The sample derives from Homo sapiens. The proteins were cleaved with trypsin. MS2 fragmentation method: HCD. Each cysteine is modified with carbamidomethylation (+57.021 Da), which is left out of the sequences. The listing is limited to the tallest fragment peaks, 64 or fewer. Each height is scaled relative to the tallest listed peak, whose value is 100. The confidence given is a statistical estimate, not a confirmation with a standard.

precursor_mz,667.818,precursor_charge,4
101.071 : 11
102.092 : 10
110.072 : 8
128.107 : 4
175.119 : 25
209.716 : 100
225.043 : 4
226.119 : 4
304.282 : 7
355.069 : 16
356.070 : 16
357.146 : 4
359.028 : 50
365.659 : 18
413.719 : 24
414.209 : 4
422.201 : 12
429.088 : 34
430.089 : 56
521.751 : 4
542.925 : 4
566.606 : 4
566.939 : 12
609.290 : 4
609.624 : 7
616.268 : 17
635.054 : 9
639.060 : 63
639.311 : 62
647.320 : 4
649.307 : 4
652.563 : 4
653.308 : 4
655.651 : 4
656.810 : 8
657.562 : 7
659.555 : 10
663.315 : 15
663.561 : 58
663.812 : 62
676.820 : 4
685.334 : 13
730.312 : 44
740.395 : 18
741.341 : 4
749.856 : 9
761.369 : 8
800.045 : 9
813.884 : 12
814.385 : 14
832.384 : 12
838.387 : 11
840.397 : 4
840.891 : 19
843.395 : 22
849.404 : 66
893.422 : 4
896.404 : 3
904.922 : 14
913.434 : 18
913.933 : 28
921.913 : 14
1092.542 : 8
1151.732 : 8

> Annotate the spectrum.
| m/z | ion |
|---|---|
| 175.119 | y1 |
| 413.719 | y6^2 |
| 414.209 | y9^3 |
| 685.334 | y10^2 |
| 749.856 | y11^2 |
| 813.884 | y12^2 |
| 542.925 | y12^3 |
| 849.404 | y13^2 |
| 566.606 | y13^3 |
| 913.434 | y14^2 |
| 609.290 | y14^3 |
| 761.369 | y18^3 |
| 639.060 | y20^4 |
| 616.268 | b5 |
| 730.312 | b6 |
| 365.659 | b6^2 |
| 843.395 | b7 |
| 422.201 | b7^2 |
| 521.751 | b9^2 |
| 921.913 | b15^2 |
| 676.820 | y10-NH3^2 |
| 741.341 | y11-NH3^2 |
| 840.397 | y13-H2O^2 |
| 840.891 | y13-NH3^2 |
| 904.922 | y14-NH3^2 |
| 357.146 | b6-NH3^2 |
| 663.315 | parent-H2O^4 |
| 663.561 | parent-NH3^4 |
| 101.071 | imm Q |
| 609.624 | y14^3 13C |
| 639.311 | y20^4 13C |
| 663.812 | parent-NH3^4 13C |
| 814.385 | y12^2 13C |
| 913.933 | y14^2 13C |

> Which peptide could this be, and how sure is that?
DRDTQNLQAQEEEREFYNARR
Estimated confidence: 99%